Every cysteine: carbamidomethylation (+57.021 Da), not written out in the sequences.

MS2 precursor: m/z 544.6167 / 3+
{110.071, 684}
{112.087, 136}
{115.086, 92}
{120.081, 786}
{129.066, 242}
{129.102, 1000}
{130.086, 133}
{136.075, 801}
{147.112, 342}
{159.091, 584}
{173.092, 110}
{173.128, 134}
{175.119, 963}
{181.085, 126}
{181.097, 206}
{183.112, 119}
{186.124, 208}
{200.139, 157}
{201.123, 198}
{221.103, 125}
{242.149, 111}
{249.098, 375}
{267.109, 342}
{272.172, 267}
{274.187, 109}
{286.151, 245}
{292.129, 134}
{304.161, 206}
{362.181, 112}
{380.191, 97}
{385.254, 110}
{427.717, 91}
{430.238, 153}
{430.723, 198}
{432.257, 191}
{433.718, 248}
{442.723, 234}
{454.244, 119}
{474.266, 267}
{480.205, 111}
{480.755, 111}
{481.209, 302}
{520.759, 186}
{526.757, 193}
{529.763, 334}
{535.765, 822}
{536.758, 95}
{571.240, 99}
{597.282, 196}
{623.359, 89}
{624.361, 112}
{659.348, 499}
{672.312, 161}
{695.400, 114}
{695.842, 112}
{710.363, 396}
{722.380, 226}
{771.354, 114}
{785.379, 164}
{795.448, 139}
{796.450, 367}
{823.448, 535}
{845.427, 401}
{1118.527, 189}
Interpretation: GALSGKCIWGQGGNVK (prob. 90%)
Calculated monoisotopic mass: 1630.8250 Da | Mass error: +2.0 ppm | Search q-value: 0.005 | Precursor neutral mass: 1630.828 Da | Stretches of unproven order: G1-A2, S4-K6, C7-I8, G10-Q11, G12-V15
Fragment assignments:
- y1, 147.112
- y5, 474.266
- y7, 659.348
- y8, 845.427
- y10, 1118.527
- y13 2+, 695.842
- b2, 129.066
- b3, 242.149
- y1-H2O, 129.102
- y1-NH3, 130.086
- imm. W, 159.091

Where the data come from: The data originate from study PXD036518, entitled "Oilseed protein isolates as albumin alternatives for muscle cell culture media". Sample conditions: organism: Brassica napus; material: rapeseed protein isolate; extract: alkaline extraction, acid precipitation, soluble at pH 7.2, ultrafiltration 3 kDa. The proteins had been digested by trypsin. The spectra come from Orbitrap Exploris 480, and fragmentation was by HCD.